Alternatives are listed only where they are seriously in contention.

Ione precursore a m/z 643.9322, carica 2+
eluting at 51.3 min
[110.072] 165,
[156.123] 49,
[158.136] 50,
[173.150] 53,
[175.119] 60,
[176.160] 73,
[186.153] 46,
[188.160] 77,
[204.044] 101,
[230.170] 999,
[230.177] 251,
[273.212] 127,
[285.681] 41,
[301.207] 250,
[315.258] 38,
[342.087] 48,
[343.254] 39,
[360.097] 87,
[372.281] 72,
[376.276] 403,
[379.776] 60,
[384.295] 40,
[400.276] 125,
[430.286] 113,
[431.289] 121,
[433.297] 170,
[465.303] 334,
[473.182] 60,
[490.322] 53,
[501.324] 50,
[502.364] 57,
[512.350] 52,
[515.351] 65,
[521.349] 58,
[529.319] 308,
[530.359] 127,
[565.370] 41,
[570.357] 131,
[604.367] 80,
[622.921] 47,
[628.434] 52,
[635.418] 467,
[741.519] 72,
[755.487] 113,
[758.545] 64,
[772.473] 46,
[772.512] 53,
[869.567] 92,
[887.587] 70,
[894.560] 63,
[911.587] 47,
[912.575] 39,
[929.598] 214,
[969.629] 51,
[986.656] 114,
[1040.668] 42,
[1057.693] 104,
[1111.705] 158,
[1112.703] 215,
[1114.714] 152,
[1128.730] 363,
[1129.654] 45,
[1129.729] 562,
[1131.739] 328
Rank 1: [+229.1629]-AVELLRK[+229.1629] (65%); else [+229.1629]-AVEIIRK[+229.1629] (25%)
Leucine and isoleucine cannot be told apart here.
Neutral mass: 1285.850 Da
Marked peaks (best match): 230.170: cleaved tag, 273.212: a1, 301.207: b1, 372.281: a2, 376.276: y1, 379.776: y4²⁺, 400.276: b2, 501.324: a3, 515.351: y2-NH3, 529.319: b3, 628.434: y3-NH3, 635.418: precursor-NH3²⁺, 741.519: y4-NH3, 755.487: b5, 758.545: y4, 887.587: y5, 894.560: b6-NH3, 911.587: b6, 969.629: y6-NH3, 986.656: y6

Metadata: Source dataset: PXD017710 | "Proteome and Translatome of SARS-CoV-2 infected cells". Sample organism: Homo sapiens. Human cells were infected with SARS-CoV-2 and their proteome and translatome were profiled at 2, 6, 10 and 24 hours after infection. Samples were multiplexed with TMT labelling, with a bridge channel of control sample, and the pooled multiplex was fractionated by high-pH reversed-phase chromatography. The digestion used trypsin. Run on Q Exactive HF, fragmented with HCD.